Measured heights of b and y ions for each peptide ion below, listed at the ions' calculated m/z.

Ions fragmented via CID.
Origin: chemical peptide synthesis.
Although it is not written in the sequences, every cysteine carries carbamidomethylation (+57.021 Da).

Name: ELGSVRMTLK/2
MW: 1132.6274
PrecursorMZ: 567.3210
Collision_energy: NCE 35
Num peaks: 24
243.134 10 b2
260.197 10 y2
300.155 2 b3
321.682 1 b6^2
361.245 7 y3
374.231 3 y6^2
387.187 3 b4
387.202 3 b7^2
417.747 6 y7^2
437.726 8 b8^2
446.258 47 y8^2
486.256 5 b5
492.285 11 y4
494.268 8 b9^2
502.800 100 y9^2
642.357 7 b6
648.386 15 y5
747.455 10 y6
773.397 7 b7
834.487 10 y7
874.445 31 b8
891.508 83 y8
987.529 70 b9
1004.592 4 y9

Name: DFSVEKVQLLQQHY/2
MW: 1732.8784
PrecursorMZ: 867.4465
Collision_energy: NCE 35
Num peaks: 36
263.103 2 b2
319.140 24 y2
350.135 6 b3
403.208 2 b7^2
447.199 7 y3
449.203 3 b4
465.246 1 y7^2
467.237 1 b8^2
514.780 1 y8^2
523.779 2 b9^2
575.257 27 y4
578.246 21 b5
578.827 21 y9^2
580.322 3 b10^2
643.349 11 y10^2
688.341 54 y5
692.883 17 y11^2
706.341 8 b6
708.380 4 b12^2
736.399 34 y12^2
776.910 62 b13^2
801.425 66 y6
805.409 55 b7
809.933 100 y13^2
929.484 42 y7
933.468 29 b8
1028.552 77 y8
1046.552 35 b9
1156.647 45 y9
1159.636 55 b10
1285.690 37 y10
1287.694 21 b11
1384.758 5 y11
1415.753 33 b12
1471.790 3 y12
1552.812 1 b13

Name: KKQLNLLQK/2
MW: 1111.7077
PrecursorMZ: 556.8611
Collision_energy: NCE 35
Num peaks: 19
251.173 5 y4^2
257.197 24 b2
275.171 45 y2
306.695 1 b5^2
308.195 2 y5^2
363.237 1 b6^2
385.256 10 b3
388.255 8 y3
419.779 4 b7^2
492.814 100 y8^2
498.340 25 b4
612.383 8 b5
615.382 11 y5
725.467 8 b6
728.466 23 y6
838.551 44 b7
856.525 43 y7
966.609 56 b8
984.620 32 y8

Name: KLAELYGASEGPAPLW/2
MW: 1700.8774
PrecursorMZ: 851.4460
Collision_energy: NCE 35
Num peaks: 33
242.186 1 b2
313.223 1 b3
318.181 2 y2
415.234 46 y3
442.266 4 b4
486.271 2 y4
531.777 1 b10^2
555.350 10 b5
560.288 1 b11^2
583.324 7 y5
608.814 1 b12^2
640.345 19 y6
644.333 3 b13^2
692.859 10 b14^2
718.413 29 b6
749.401 42 b15^2
769.388 7 y7
775.435 5 b7
846.472 1 b8
856.420 1 y8
927.457 4 y9
933.504 11 b9
984.479 23 y10
1062.547 23 b10
1119.568 10 b11
1147.542 16 y11
1216.621 2 b12
1260.626 6 y12
1287.658 100 b13
1384.711 1 b14
1389.668 3 y13
1460.706 2 y14
1497.795 3 b15

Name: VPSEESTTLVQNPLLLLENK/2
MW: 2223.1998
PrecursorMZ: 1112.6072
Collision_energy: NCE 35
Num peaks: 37
390.198 6 y3
413.203 2 b4
503.282 21 y4
542.246 6 b5
591.348 1 y10^2
616.366 25 y5
629.278 3 b6
640.882 1 y11^2
697.424 2 y12^2
729.451 14 y6
730.325 8 b7
831.373 4 b8
842.535 2 y7
906.509 1 y16^2
939.587 53 y8
944.457 29 b9
971.031 1 y17^2
1014.547 1 y18^2
1043.526 26 b10
1053.630 57 y9
1063.073 10 y19^2
1171.584 20 b11
1181.689 85 y10
1280.757 100 y11
1285.627 19 b12
1382.680 1 b13
1393.841 41 y12
1494.889 25 y13
1495.764 21 b14
1595.937 12 y14
1608.848 14 b15
1682.969 15 y15
1721.932 15 b16
1812.011 3 y16
1835.016 9 b17
1941.054 1 y17
1964.059 4 b18

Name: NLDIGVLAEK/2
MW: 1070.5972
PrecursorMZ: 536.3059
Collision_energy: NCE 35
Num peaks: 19
228.134 30 b2
276.155 2 y2
280.176 1 y5^2
343.161 17 b3
347.193 6 y3
365.229 1 y7^2
456.245 20 b4
460.277 11 y4
479.284 5 y9^2
513.267 3 b5
559.345 4 y5
612.335 7 b6
616.366 54 y6
725.419 4 b7
729.451 28 y7
796.456 3 b8
844.477 100 y8
925.499 2 b9
957.562 1 y9

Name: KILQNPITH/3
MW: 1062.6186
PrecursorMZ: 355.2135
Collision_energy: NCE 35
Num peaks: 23
129.066 8 y2^2
156.077 25 y1
178.139 1 b3^2
234.134 90 y4^2
242.168 50 b4^2
242.186 50 b2
257.124 12 y2
291.156 19 y5^2
299.190 45 b5^2
347.716 9 b6^2
355.185 7 y6^2
355.270 7 b3
370.208 27 y3
404.258 8 b7^2
411.727 10 y7^2
467.261 100 y4
468.269 28 y8^2
483.329 33 b4
581.304 11 y5
597.372 25 b5
694.425 1 b6
709.363 1 y6
807.509 1 b7